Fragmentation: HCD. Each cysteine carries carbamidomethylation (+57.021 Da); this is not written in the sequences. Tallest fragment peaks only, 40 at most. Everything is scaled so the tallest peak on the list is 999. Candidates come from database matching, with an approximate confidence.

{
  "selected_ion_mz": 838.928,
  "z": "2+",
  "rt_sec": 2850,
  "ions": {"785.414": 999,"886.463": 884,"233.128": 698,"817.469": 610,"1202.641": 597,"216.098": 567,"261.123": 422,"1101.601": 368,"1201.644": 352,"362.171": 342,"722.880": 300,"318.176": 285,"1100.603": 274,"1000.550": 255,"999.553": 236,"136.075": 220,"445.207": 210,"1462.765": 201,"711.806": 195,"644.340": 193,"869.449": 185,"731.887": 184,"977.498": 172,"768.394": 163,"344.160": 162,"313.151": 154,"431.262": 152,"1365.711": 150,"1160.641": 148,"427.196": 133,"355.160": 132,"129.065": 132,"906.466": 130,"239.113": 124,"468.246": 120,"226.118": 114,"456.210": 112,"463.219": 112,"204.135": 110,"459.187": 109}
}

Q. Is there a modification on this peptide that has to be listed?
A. No, none to report.

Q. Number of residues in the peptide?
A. 15 residues in total.

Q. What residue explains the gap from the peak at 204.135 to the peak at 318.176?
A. The gap amounts to 114.041; the matching residue is asparagine (N) at residue mass 114.043.

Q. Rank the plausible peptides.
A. TNPYTTITPQEINGK (firm)

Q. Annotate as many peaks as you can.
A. [(204.135, "y2"), (318.176, "y3"), (431.262, "y4"), (785.414, "y7"), (886.463, "y8"), (999.553, "y9"), (1100.603, "y10"), (1201.644, "y11"), (216.098, "b2"), (313.151, "b3"), (768.394, "y7-17"), (459.187, "b4-17"), (226.118, "int(PQ)"), (233.128, "int(PY-28)"), (261.123, "int(PY)"), (344.160, "int(PYT-18)"), (355.160, "int(PQE)"), (362.171, "int(PYT)"), (456.210, "int(TPQE)"), (463.219, "int(PYTT)"), (468.246, "int(PQEI)"), (136.075, "Imm-Y"), (1000.550, "y9 iso1"), (1101.601, "y10 iso1")]

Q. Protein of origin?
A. Alpha-actinin-1 (ACTN1, P12814), residues 589 to 603.

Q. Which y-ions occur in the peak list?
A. y2, y3, y4, y7, y8, y9, y10 and y11.

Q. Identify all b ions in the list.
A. b2 and b3.